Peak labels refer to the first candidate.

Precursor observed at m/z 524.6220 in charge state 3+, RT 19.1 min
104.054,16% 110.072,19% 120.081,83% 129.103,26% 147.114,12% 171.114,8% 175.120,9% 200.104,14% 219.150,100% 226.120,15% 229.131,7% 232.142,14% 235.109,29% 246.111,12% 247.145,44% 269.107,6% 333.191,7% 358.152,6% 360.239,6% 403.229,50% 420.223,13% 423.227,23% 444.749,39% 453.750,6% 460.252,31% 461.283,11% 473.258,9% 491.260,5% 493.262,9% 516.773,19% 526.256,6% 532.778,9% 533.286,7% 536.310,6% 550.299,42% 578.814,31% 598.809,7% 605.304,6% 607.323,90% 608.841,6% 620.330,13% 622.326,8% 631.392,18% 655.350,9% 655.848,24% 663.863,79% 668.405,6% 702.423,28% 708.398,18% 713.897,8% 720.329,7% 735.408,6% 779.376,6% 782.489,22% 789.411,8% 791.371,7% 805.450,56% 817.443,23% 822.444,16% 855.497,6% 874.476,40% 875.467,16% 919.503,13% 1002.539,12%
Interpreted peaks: 175.120 y1; 229.131 y2-NH3; 333.191 y3; 420.223 y4; 491.260 y5; 605.304 y6; 620.330 b12(2+); 655.350 b13-NH3(2+); 663.863 b13(2+); 668.405 b6; 720.329 y7; 791.371 y8
Candidates, best first:
1. IKLPDTIADNASSAR - 90%
PTMs: none; Calculated mass: 1570.8315 Da; Precursor error: +8.1 ppm; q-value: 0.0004; Protein: 2-hydroxyhexa-2,4-dienoate hydratase (DEACI_1573, A0A8S0X4M9); Organism: Acididesulfobacillus acetoxydans; Neutral mass: 1570.844 Da; Stretches of unproven order: I1-T6

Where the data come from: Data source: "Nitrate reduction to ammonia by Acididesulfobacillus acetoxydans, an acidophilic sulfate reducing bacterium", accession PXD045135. In terms of species, the sample is from Acididesulfobacillus acetoxydans. Experimental condition: strain: DSM 29876; material: cells; medium: anoxic basal medium with glycerol and yeast extract; time: mid-exponential phase; treatment: nitrate as electron acceptor (20 mM nitrate). The proteins were cleaved with trypsin. Acquisition: HCD on Orbitrap Exploris 480.